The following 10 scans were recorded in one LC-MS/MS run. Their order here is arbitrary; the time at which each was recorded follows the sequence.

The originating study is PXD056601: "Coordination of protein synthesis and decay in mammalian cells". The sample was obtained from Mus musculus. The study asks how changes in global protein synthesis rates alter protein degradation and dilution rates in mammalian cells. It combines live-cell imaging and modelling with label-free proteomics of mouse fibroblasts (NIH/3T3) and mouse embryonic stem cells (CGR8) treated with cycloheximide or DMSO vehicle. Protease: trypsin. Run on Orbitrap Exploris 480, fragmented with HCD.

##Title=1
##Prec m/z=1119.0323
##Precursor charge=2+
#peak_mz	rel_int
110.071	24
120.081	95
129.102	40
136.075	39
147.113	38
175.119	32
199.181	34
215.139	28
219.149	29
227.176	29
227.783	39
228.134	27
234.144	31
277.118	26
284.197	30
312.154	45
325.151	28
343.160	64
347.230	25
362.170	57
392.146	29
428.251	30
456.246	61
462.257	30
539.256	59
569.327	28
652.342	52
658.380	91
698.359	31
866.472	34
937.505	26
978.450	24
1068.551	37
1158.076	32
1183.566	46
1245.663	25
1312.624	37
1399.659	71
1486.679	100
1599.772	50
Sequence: VFDFELSSEDMATLLSYNR (very likely, 90%)
Peak annotations:
- 120.081: immonium F
- 136.075: immonium Y
- 175.119: y1
- 199.181: int(LL-CO)
- 215.139: int(TL)
- 219.149: a2
- 227.176: int(LL)
- 277.118: int(FE)
- 362.170: b3
- 392.146: int(DFE)
- 539.256: y4
- 652.342: y5
- 866.472: y7
- 937.505: y8
- 1068.551: y9
- 1183.566: y10
- 1312.624: y11
- 1399.659: y12
- 1486.679: y13
- 1599.772: y14
tR = 134.9 min

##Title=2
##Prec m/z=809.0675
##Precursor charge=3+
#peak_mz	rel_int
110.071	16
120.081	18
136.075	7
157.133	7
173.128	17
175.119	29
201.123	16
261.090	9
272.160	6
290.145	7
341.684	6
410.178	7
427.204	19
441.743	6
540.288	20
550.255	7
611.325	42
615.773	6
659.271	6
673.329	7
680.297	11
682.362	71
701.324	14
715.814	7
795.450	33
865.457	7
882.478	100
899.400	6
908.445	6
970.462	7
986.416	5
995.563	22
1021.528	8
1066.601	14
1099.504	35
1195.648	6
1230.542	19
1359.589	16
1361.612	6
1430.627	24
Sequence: LSFTDHPTAEMEAISLAALHDR (near certain, 99%)
Peak annotations:
- 110.071: immonium H
- 120.081: immonium F
- 173.128: a2
- 175.119: y1
- 201.123: b2
- 261.090: int(EM)
- 272.160: int(AIS)
- 290.145: y2
- 341.684: y6++
- 410.178: y3-NH3
- 427.204: y3
- 441.743: y8++
- 540.288: y4
- 550.255: b10++
- 611.325: y5
- 615.773: b11++
- 659.271: int(PTAEME)
- 673.329: a6
- 680.297: b12++
- 682.362: y6
- 701.324: b6
- 715.814: b13++
- 795.450: y7
- 865.457: y8-NH3
- 882.478: y8
- 970.462: b9
- 995.563: y9
- 1066.601: y10
- 1099.504: b10
- 1195.648: y11
- 1230.542: b11
- 1359.589: b12
- 1430.627: b13
tR = 113.8 min

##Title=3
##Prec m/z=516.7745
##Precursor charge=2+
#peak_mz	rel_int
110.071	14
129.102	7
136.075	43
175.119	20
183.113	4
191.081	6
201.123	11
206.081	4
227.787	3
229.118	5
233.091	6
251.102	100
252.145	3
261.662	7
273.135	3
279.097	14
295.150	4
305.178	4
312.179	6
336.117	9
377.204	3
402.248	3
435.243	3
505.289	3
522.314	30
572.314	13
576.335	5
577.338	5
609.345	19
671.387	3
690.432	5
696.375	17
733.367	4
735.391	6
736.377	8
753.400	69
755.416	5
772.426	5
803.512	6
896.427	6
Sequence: YPTVPDGKR (near certain, 99%)
Peak annotations:
- 136.075: immonium Y
- 175.119: y1
- 435.243: y8++
- 572.314: y5
- 671.387: y6
- 755.416: y7-NH3
- 772.426: y7
Likely also present: DYGSSPLHR/2 at m/z 516.25, with b2 279.097, y2 312.179, b3 336.117, y4 522.314, y5 609.345, y6 696.375, y7 753.400
tR = 48.9 min

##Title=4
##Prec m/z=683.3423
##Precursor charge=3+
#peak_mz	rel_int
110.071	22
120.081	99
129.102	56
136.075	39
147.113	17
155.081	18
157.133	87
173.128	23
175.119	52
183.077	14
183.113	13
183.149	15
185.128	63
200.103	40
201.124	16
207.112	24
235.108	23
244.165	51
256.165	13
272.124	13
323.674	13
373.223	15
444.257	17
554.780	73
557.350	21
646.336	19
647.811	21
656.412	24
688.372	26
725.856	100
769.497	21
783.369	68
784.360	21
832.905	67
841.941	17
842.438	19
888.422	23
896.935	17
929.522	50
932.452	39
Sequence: ALAQVDGVADFTVDRWER (near certain, 99%)
Peak annotations:
- 120.081: immonium F
- 157.133: a2
- 173.128: int(TV-CO)
- 175.119: y1
- 183.113: int(TV-H2O)
- 185.128: b2
- 200.103: int(AQ)
- 201.124: int(TV)
- 256.165: b3
- 272.124: int(VDG)
- 323.674: y4++
- 554.780: y8++
- 646.336: y4
- 647.811: y10++
- 725.856: y12++
- 783.369: y13++
- 832.905: y14++
- 888.422: y15-NH3++
- 896.935: y15++
- 932.452: y16++
tR = 106.1 min

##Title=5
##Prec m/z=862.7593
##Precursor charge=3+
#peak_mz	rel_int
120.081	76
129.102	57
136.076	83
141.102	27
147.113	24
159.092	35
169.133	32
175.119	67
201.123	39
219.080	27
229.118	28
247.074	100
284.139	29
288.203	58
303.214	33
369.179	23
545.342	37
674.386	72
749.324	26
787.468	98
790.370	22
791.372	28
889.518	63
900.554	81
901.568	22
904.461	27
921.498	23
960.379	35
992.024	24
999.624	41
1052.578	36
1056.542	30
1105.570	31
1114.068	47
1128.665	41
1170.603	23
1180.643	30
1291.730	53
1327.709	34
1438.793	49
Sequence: MDIDEDTAEKFYEVLLELEKR (near certain, 99%)
Peak annotations:
- 120.081: immonium F
- 136.076: immonium Y
- 175.119: y1
- 201.123: int(DI-CO)
- 219.080: a2
- 229.118: int(DI)
- 247.074: b2
- 303.214: y2
- 545.342: y4
- 674.386: y5
- 787.468: y6
- 900.554: y7
- 992.024: y16++
- 999.624: y8
- 1056.542: y17++
- 1114.068: y18++
- 1128.665: y9
- 1170.603: y19++
- 1291.730: y10
- 1438.793: y11
tR = 130.3 min

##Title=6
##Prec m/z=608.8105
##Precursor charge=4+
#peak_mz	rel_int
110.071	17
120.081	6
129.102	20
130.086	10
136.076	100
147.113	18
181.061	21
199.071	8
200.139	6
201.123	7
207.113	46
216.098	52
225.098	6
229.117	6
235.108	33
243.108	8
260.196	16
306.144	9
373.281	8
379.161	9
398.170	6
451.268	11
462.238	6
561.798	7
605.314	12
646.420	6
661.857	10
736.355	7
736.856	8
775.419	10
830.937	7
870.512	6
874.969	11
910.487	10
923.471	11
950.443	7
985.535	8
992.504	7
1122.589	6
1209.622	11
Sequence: SQYAYAAQNLLSHDSHSSVILK (near certain, 99%)
Peak annotations:
- 110.071: immonium H
- 129.102: y1-H2O
- 130.086: y1-NH3
- 136.076: immonium Y
- 147.113: y1
- 199.071: b2-NH3
- 201.123: int(LS)
- 207.113: int(YA-CO)
- 216.098: b2
- 225.098: int(SH)
- 235.108: int(YA)
- 243.108: int(QN)
- 260.196: y2
- 306.144: int(AYA)
- 373.281: y3
- 379.161: b3
- 398.170: int(YAY)
- 451.268: int(LLSH)
- 561.798: y10++
- 605.314: y11++
- 661.857: y12++
- 775.419: y14++
- 830.937: y15-NH3++
- 870.512: y8
- 874.969: y16++
- 910.487: y17++
- 985.535: y9
- 1122.589: y10
- 1209.622: y11
tR = 90.8 min

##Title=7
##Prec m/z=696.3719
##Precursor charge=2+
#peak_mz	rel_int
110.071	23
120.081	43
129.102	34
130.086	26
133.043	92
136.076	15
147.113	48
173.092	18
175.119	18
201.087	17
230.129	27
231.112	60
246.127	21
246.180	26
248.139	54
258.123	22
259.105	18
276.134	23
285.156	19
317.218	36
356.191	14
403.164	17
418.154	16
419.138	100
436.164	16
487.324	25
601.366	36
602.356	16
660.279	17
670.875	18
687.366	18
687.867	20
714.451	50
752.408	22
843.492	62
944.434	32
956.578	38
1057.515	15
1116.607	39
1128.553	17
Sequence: QFC(+57.02)LELNGLAVK (near certain, 99%)
Peak annotations:
- 120.081: immonium F
- 129.102: y1-H2O
- 130.086: y1-NH3
- 133.043: immonium C(cam)
- 147.113: y1
- 246.180: y2
- 248.139: a2
- 258.123: b2-H2O
- 259.105: b2-NH3
- 276.134: b2
- 285.156: int(LNG)
- 317.218: y3
- 356.191: int(NGLA)
- 403.164: int(C(+57.02)LE)
- 418.154: b3-H2O
- 419.138: b3-NH3
- 436.164: b3
- 487.324: y5
- 601.366: y6
- 660.279: b5-H2O
- 687.366: prec-H2O++
- 687.867: prec-H2O++ isotope
- 714.451: y7
- 843.492: y8
- 944.434: b8-H2O
- 956.578: y9
- 1057.515: b9-H2O
- 1116.607: y10
- 1128.553: b10-H2O
tR = 111.9 min

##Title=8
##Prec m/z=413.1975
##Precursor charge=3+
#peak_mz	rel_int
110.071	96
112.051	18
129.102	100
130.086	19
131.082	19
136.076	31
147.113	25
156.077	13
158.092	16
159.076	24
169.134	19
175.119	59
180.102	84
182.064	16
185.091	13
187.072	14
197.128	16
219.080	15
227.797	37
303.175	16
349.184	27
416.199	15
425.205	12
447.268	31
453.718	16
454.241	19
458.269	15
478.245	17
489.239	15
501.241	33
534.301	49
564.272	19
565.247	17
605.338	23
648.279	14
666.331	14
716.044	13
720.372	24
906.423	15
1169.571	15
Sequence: LM(+15.99)AGEDASGSKR (near certain, 99%)
Peak annotations:
- 158.092: y1-NH3
- 175.119: y1
- 197.128: b2-CH4SO
- 303.175: y6++
- 416.199: y8-H2O++
- 425.205: y8++
- 447.268: y4
- 453.718: y9++
- 489.239: y10++
- 534.301: y5
- 605.338: y6
- 720.372: y7
- 906.423: y9
tR = 33.7 min

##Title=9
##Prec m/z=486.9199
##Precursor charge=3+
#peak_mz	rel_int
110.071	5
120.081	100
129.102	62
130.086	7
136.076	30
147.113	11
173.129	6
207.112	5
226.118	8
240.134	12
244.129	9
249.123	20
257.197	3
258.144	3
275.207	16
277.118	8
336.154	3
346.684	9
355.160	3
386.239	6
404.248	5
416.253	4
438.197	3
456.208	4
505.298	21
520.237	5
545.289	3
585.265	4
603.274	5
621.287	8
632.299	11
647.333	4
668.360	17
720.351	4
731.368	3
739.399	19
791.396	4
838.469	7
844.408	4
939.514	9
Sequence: FEDKTVAYTEKK (near certain, 99%)
Peak annotations:
- 120.081: immonium F
- 129.102: y1-H2O
- 130.086: y1-NH3
- 136.076: immonium Y
- 147.113: y1
- 240.134: int(EK-H2O)
- 244.129: int(DK)
- 249.123: a2
- 257.197: y2-H2O
- 258.144: int(EK)
- 275.207: y2
- 277.118: b2
- 336.154: int(AYT)
- 386.239: y3-H2O
- 404.248: y3
- 505.298: y4
- 520.237: b4
- 603.274: b5-H2O
- 621.287: b5
- 647.333: y11-H2O++
- 668.360: y5
- 720.351: b6
- 739.399: y6
- 791.396: b7
- 838.469: y7
- 939.514: y8
tR = 45.5 min

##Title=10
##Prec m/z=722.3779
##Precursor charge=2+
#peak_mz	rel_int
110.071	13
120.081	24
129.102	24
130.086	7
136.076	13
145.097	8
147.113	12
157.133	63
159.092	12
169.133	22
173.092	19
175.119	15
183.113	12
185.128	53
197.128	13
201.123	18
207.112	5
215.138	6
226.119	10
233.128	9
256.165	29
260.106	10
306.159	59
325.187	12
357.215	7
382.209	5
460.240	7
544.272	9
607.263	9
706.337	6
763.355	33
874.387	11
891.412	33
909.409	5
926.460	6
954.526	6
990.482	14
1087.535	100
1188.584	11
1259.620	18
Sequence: AIATPVQGVWDMR (very likely, 90%)
Peak annotations:
- 145.097: int(AT-CO)
- 157.133: a2
- 159.092: immonium W
- 169.133: int(PV-CO)
- 173.092: int(AT)
- 175.119: y1
- 185.128: b2
- 197.128: int(PV)
- 256.165: b3
- 306.159: y2
- 325.187: int(PVQ)
- 357.215: b4
- 382.209: int(PVQG)
- 544.272: y9++
- 607.263: y4
- 706.337: y5
- 763.355: y6
- 874.387: y7-NH3
- 891.412: y7
- 990.482: y8
- 1087.535: y9
- 1188.584: y10
- 1259.620: y11
tR = 104.4 min